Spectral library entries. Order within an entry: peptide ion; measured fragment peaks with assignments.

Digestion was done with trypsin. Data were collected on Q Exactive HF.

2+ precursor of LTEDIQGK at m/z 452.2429
187.144 100 = a2+
790.399 83 = y7+
142.123 77
129.103 63 = y1-H2O+
315.167 55 = y3-NH3+
204.135 49 = y2+
689.348 47 = y6+
346.125 45 = TED internal
332.193 45 = y3+
152.108 45
415.866 41
136.062 40
560.306 39 = y5+
215.140 37 = b2+
130.087 36 = y1-NH3+
197.129 36 = b2-H2O+
110.072 36
445.279 33 = y4+
791.375 33
212.769 29
434.874 28
242.151 23 = IQ internal
314.183 21 = y3-H2O+
245.076 21 = ED internal
338.221 21
231.097 20 = TE internal
579.672 19
212.789 19
366.454 19
213.090 18 = TE-H2O internal
142.460 18
134.593 18
408.378 18
388.483 18
169.134 17
196.205 17
147.113 17 = y1+
132.178 16
How sure: 99%

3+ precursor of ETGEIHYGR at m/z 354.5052
395.203 100 = y3+
285.009 99
140.070 91
110.072 88 = H immonium
266.635 80 = y4++
532.267 73 = y4+
211.920 38
175.120 30 = y1+
129.101 21
159.076 21 = TG internal
323.177 20 = y5++
645.354 17 = y5+
187.073 16 = GE internal
416.206 16 = y7++
175.274 15
684.067 15
301.086 14
215.138 14
232.140 13 = y2+
How sure: 99%